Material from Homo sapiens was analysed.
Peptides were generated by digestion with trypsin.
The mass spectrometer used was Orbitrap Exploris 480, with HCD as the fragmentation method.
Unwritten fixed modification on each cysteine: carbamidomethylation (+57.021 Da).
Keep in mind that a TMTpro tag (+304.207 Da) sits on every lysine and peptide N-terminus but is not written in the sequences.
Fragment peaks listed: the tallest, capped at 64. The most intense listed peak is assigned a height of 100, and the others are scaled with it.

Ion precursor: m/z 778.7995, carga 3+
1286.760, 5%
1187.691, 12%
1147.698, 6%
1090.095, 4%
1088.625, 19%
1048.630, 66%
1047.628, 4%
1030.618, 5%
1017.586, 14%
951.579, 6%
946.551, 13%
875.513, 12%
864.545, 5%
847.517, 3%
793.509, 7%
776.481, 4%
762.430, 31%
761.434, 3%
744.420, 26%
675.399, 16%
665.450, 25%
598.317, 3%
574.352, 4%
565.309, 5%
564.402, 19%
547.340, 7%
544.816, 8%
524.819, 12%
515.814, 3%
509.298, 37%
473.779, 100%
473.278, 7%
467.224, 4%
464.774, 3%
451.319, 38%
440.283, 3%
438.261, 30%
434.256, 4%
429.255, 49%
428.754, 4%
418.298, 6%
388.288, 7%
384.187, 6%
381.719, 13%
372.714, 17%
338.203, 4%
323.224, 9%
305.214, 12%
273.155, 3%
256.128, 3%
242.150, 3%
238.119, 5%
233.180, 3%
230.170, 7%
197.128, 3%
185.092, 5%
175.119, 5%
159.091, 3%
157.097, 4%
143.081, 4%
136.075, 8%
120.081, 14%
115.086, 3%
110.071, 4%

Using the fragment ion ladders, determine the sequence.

Given a precursor m/z of 778.7995 and a charge of 3+, the neutral mass equals 2333.377 Da.

y-ion ladder, read starting at the C-terminus, from H2O plus a proton (19.018):
y1 451.319: +432.301 = K(+304.21)
y2 564.402: +113.083 = L/I
y3 665.450: +101.048 = T
y4 793.509: +128.059 = Q
y5 864.545: +71.036 = A
y6 951.579: +87.034 = S
y7 1048.630: +97.051 = P
y8 1147.698: +99.068 = V
What is left from the last y ion to MH+: 1186.69 = a gap, left open

Reading the b ions from the N-terminus, with a proton (1.007) as the start:
b1 434.256: +433.249 = E with the terminal +304.21
b2 547.340: +113.084 = L/I
b3 675.399: +128.059 = Q
b4 762.430: +87.031 = S
b5 875.513: +113.083 = L/I
b6 946.551: +71.038 = A
b7 1017.586: +71.035 = A
b8 1088.625: +71.039 = A
b9 1187.691: +99.066 = V
b10 1286.760: +99.069 = V

Answer: the peptide is ELQSLAAAVVPSAQTLK, with calculated mass 2333.382 Da. The steps do not tell L from I, so the letters chosen there are not shown by the ladders.

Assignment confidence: 0.99
Identified fragments:
1048.630	y7
451.319	y1
762.430	b4
744.420	b4-H2O
665.450	y3
1088.625	b8
564.402	y2
675.399	b3
1017.586	b7
946.551	b6
305.214	tag ion
875.513	b5
1187.691	b9
524.819	y7++
793.509	y4
547.340	b2
384.187	internal PSAQ
951.579	y6
1147.698	y8
1286.760	b10
864.545	y5
1030.618	y7-H2O
238.119	internal PSA-H2O
185.092	internal PS
434.256	b1
143.081	internal AA
776.481	y4-NH3
574.352	y8++
157.097	internal PS-CO
256.128	internal PSA
515.814	y7-H2O++
598.317	internal PSAQTL
847.517	y5-NH3
115.086	internal AA-CO
242.150	internal LQ
197.128	internal VP